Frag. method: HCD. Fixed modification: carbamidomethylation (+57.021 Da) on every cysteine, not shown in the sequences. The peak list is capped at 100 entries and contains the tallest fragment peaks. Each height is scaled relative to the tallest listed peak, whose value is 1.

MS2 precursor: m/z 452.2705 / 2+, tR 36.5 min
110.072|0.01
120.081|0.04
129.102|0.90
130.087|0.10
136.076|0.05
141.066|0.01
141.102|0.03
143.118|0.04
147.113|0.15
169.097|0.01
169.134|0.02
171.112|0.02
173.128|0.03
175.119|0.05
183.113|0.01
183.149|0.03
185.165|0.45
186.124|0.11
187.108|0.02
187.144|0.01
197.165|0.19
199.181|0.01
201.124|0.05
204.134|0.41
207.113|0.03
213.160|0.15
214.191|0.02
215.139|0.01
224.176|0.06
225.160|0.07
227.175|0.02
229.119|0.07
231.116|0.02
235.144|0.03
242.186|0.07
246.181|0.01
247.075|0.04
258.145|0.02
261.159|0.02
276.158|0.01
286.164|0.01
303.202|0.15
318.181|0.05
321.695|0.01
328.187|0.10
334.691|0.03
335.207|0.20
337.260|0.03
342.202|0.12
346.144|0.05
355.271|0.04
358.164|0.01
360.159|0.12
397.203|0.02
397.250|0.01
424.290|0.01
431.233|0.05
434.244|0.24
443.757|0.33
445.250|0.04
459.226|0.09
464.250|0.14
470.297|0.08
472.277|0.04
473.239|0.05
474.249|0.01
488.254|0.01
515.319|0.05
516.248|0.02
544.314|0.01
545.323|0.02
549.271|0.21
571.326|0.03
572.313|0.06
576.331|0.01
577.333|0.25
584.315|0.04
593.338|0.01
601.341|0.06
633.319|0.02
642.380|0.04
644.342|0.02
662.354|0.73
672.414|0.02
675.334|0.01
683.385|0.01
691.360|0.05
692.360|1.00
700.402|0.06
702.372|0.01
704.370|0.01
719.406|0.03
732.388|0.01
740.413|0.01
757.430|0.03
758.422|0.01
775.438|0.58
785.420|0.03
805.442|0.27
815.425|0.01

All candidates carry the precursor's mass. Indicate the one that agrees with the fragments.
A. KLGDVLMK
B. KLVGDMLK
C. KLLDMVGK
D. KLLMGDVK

Select C (KLLDMVGK).

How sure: high
Fragment assignments: [(129.10, "y1-H2O"), (130.09, "y1-NH3"), (147.11, "y1"), (186.12, "y2-H2O"), (187.11, "y2-NH3"), (204.13, "y2"), (214.19, "a2"), (224.18, "b2-H2O"), (225.16, "b2-NH3"), (242.19, "b2"), (303.20, "y3"), (337.26, "b3-H2O"), (342.20, "int. LLD"), (346.14, "int. DMV"), (355.27, "b3"), (360.16, "int. LDM"), (434.24, "y4"), (443.76, "precursor-NH3++"), (459.23, "int. LDMV"), (470.30, "b4"), (549.27, "y5"), (584.32, "b5-NH3"), (601.34, "b5"), (644.34, "y6-H2O"), (662.35, "y6"), (672.41, "a6"), (683.39, "b6-NH3"), (700.40, "b6"), (757.43, "b7"), (775.44, "y7")]